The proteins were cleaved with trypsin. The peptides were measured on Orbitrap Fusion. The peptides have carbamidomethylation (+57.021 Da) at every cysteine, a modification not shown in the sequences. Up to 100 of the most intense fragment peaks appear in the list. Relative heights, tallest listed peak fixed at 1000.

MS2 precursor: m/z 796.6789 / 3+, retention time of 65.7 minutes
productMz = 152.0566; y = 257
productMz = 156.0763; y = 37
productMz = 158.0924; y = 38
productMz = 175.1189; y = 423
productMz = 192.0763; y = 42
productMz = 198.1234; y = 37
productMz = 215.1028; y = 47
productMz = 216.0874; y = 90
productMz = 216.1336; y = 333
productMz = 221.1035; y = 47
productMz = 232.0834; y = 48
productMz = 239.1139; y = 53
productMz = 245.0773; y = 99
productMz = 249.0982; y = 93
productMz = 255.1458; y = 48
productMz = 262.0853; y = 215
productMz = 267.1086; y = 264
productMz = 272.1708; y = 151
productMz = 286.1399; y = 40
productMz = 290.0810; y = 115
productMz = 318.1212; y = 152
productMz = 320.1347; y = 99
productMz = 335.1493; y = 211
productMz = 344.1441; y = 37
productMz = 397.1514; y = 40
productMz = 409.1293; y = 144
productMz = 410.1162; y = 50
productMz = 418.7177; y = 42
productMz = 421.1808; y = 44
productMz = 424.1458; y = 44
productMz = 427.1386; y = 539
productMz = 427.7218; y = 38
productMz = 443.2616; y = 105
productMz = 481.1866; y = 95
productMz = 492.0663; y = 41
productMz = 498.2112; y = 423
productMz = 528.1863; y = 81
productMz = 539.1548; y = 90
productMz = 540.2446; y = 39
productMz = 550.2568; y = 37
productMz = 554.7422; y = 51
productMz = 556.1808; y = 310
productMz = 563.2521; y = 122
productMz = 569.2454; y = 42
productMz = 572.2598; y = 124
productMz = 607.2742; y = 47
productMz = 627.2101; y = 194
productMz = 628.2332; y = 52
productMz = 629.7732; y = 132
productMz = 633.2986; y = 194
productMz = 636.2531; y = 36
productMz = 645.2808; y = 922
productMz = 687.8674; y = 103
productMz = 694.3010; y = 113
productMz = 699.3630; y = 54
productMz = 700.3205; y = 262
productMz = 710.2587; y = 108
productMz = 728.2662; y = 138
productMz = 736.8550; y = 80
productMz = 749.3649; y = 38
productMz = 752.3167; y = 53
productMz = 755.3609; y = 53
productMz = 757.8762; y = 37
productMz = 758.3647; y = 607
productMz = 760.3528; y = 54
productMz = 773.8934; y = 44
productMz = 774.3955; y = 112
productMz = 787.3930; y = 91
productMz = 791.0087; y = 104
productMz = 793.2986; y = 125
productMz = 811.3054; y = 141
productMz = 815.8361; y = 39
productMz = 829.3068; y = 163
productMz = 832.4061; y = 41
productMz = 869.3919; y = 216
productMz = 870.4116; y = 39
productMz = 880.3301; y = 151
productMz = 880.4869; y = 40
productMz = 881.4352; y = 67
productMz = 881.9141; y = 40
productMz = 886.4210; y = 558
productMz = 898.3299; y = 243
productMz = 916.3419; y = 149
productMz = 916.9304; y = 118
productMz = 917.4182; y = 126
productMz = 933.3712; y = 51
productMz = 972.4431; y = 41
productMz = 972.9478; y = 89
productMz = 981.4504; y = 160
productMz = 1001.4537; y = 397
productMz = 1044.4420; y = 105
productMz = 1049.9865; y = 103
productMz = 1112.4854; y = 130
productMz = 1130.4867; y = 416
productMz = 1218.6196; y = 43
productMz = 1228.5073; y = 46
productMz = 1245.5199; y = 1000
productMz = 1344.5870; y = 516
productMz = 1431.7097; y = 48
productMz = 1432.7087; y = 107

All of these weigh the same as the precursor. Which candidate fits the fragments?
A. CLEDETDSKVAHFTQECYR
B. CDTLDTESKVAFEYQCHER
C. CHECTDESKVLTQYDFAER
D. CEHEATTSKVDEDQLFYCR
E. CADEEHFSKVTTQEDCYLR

Answer: D
Matched b and y fragment ions: 2 for A, 1 for B, 3 for C, 26 for D and 1 for E.

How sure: near certain
Labelled peaks: 158.0924 [y(1)-NH3]; 175.1189 [y(1)]; 198.1234 [int SK-H2O]; 215.1028 [int VD]; 216.1336 [int SK]; 239.1139 [int EH-CO]; 245.0773 [int DE]; 249.0982 [int EH-H2O]; 262.0853 [a(2)]; 267.1086 [int EH]; 290.0810 [b(2)]; 318.1212 [y(2)-NH3]; 335.1493 [y(2)]; 344.1441 [int VDE]; 409.1293 [b(3)-H2O]; 427.1386 [b(3)]; 481.1866 [y(3)-NH3]; 498.2112 [y(3)]; 528.1863 [a(4)]; 556.1808 [b(4)]; 563.2521 [b(10)-H2O(2+)]; 572.2598 [b(10)(2+)]; 627.2101 [b(5)]; 629.7732 [b(11)(2+)]; 645.2808 [y(4)]; 694.3010 [b(12)(2+)]; 700.3205 [y(17)(3+)]; 710.2587 [b(6)-H2O]; 728.2662 [b(6)]; 736.8550 [y(11)(2+)]; 758.3647 [y(5)]; 791.0087 [p-NH3(3+)]; 811.3054 [b(7)-H2O]; 815.8361 [b(14)(2+)]; 829.3068 [b(7)]; 869.3919 [y(6)-NH3]; 886.4210 [y(6)]; 898.3299 [b(8)-H2O]; 916.3419 [b(8)]; 916.9304 [y(15)(2+)]; 972.4431 [y(16)-H2O(2+)]; 972.9478 [y(16)-NH3(2+)]; 981.4504 [y(16)(2+)]; 1001.4537 [y(7)]; 1044.4420 [b(9)]; 1049.9865 [y(17)(2+)]; 1112.4854 [y(8)-H2O]; 1130.4867 [y(8)]; 1228.5073 [y(9)-NH3]; 1245.5199 [y(9)]; 1344.5870 [y(10)]